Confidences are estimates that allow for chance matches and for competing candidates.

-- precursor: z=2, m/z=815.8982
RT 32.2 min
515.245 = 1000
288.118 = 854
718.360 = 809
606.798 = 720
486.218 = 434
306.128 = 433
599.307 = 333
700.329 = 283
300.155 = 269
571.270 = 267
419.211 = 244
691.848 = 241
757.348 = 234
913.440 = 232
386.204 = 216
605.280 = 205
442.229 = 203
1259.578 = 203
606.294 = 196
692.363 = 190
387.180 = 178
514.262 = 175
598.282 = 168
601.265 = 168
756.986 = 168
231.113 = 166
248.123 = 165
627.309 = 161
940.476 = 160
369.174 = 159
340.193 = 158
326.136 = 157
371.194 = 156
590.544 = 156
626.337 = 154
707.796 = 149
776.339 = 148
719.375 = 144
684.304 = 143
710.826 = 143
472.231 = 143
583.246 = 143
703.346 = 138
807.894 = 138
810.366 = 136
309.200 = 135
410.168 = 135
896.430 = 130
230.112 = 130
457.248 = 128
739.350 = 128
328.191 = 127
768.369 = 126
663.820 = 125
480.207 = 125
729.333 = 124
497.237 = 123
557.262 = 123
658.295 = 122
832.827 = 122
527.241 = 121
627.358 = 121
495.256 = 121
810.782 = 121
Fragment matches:
288.118: y3-H2O
300.155: internal-LDA
306.128: y3
369.174: b4-NH3
371.194: internal-AIGE
386.204: b4
419.211: y4
472.231: y5-H2O
497.237: b5-H2O
515.245: b5
605.280: y6
700.329: b7
718.360: y7
739.350: b8-H2O
757.348: b8
913.440: b10
Assignment: GVTQEGQGGVLDAIGET
Confidence: 99%
PTMs: none | Calculated monoisotopic mass: 1629.7846 Da | Explained intensity: 40% | Backbone bonds with an ion: 8 of 16 | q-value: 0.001 | Protein match: Seed biotin-containing protein SBP65 (LOC101504303, A0A1S2XET4) | Species: Cicer arietinum

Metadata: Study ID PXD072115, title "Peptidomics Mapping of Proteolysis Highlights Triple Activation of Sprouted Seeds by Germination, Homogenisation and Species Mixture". What were the spectra measured on? timsTOF Pro.